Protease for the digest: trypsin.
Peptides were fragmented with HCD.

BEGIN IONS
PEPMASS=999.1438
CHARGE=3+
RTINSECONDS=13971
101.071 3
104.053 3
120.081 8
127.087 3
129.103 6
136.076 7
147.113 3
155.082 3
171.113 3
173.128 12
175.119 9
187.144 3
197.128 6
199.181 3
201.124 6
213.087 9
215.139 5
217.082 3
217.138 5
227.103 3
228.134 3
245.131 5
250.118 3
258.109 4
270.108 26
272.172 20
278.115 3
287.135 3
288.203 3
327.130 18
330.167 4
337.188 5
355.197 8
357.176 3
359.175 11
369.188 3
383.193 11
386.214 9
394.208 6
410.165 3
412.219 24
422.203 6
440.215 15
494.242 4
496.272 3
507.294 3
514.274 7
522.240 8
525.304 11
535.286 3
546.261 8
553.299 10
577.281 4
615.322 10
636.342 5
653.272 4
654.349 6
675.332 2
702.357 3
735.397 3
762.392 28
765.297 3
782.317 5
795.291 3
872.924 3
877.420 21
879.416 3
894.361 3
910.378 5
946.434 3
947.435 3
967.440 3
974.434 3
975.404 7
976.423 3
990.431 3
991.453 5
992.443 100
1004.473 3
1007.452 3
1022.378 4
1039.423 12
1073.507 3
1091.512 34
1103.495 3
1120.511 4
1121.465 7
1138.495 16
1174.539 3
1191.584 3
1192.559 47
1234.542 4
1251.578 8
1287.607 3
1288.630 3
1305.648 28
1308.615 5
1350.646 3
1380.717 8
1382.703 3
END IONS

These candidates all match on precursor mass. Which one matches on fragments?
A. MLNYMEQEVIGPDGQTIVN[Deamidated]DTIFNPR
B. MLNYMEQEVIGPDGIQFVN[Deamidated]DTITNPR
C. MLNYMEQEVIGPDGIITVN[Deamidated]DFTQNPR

Pick C, MLNYMEQEVIGPDGIITVN[Deamidated]DFTQNPR. b and y ions with a match: 14 for A, 15 for B and 22 for C.

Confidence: high
What each peak is: 101.071 is imm(Q), 104.053 is imm(M), 120.081 is imm(F), 127.087 is internal GP-CO, 136.076 is imm(Y), 155.082 is internal GP, 171.113 is internal IG, 173.128 is internal TV-CO, 175.119 is y1, 187.144 is internal IT-CO, 197.128 is internal IT-H2O, 201.124 is internal TV, 213.087 is internal PD, 215.139 is internal IT, 217.138 is a2, 228.134 is internal LN, 245.131 is b2, 250.118 is internal NY-CO, 258.109 is internal EQ, 270.108 is internal GPD, 272.172 is y2, 278.115 is internal NY, 327.130 is internal GPDG, 357.176 is internal QEV, 359.175 is b3, 369.188 is y3-NH3, 383.193 is internal IGPD, 386.214 is y3, 494.242 is a4, 514.274 is y4, 522.240 is b4, 546.261 is y9²⁺, 615.322 is y5, 653.272 is b5, 762.392 is y6, 765.297 is b6-NH3, 782.317 is b6, 872.924 is y16²⁺, 877.420 is y7, 910.378 is b7, 974.434 is y8-H2O, 992.443 is y8, 1039.423 is b8, 1073.507 is y9-H2O, 1091.512 is y9, 1121.465 is b9-NH3, 1138.495 is b9, 1174.539 is y10-H2O, 1192.559 is y10, 1234.542 is b10-NH3, 1251.578 is b10, 1288.630 is y11-NH3, 1305.648 is y11